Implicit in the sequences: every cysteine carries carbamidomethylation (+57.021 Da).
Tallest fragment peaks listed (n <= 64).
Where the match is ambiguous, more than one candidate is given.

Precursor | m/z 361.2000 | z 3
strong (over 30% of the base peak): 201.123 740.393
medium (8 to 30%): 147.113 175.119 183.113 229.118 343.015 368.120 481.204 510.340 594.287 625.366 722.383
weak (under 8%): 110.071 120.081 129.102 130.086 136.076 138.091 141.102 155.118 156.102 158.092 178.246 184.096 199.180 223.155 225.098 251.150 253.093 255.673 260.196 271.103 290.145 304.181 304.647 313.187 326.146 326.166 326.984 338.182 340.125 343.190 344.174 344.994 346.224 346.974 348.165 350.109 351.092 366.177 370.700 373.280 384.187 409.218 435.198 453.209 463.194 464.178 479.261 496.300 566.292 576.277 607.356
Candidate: DLLN(+0.98)N(+0.98)HILK
Probability correct: 0.99
Molecular formula: C48H80N12O16 | Share of listed intensity explained: 63% | Cleavages seen: 7 of 8 | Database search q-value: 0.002 | Protein: Transforming growth factor-beta-induced protein ig-h3 (TGFBI, Q15582) | Protein positions: 305-313 | Taxon: Homo sapiens | Neutral mass: 1080.578 Da | Order not shown by the fragments: D1-L2
Fragment annotation: y1 (147.113); y2 (260.196); y3 (373.280); y4 (510.340); y4^2 (255.673); y5 (625.366); y5^2 (313.187); y6 (740.393); y6^2 (370.700); b2 (229.118); y1-H2O (129.102); y1-NH3 (130.086); a2 (201.123); int(HI-CO) (223.155); int(N(+0.98)H-CO) (225.098); int(HI) (251.150); int(N(+0.98)H) (253.093); int(N(+0.98)HI) (366.177); int(N(+0.98)N(+0.98)H) (368.120); int(N(+0.98)HIL) (479.261); int(LN(+0.98)N(+0.98)H) (481.204); imm H (110.071)

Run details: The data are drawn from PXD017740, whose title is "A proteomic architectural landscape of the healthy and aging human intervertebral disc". The sample originates from Homo sapiens. The sample: material: intervertebral disc; extract: 4M guanidine hydrochloride extract, tryptic peptides; fraction: high pH reversed-phase fraction 2. enzyme=trypsin. Spectra from Orbitrap Fusion Lumos, fragmentation method HCD.